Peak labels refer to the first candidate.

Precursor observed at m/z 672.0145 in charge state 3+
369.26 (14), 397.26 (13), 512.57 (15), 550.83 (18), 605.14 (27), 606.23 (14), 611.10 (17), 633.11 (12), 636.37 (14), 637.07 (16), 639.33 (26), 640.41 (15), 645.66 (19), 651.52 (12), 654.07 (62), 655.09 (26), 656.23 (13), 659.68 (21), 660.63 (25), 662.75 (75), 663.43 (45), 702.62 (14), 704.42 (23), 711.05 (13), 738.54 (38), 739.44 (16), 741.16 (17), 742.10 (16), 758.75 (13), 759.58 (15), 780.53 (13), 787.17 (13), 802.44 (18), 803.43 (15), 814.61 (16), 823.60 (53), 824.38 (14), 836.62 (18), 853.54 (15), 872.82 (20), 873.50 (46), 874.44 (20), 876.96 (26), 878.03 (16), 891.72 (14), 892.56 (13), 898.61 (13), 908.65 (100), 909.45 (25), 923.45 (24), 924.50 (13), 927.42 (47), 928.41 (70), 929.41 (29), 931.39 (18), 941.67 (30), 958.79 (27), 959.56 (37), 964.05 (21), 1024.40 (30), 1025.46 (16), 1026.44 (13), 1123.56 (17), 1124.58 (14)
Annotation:
y7	780.53
y8	927.42
y9	1024.40
y12++	702.62
y14++	823.60
y16++	908.65
b4	369.26
b8	853.54
b14++	738.54
y9 iso1	1025.46
Interpretation: PTAVELLEHPFIAGYDNK
Confidence: 99%
Modified residues: none
Elemental formula: C93H140N22O28
Monoisotopic mass: 2013.0207 Da
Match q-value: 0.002
Order taken from the database: P1-T2, A3-V4, E5-L6, L7-E8, I12-G14, Y15-K18

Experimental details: The sample is from Magallana gigas. Digestion of the proteins employed trypsin. Fragment masses are of low resolution, good to about 0.5 m/z.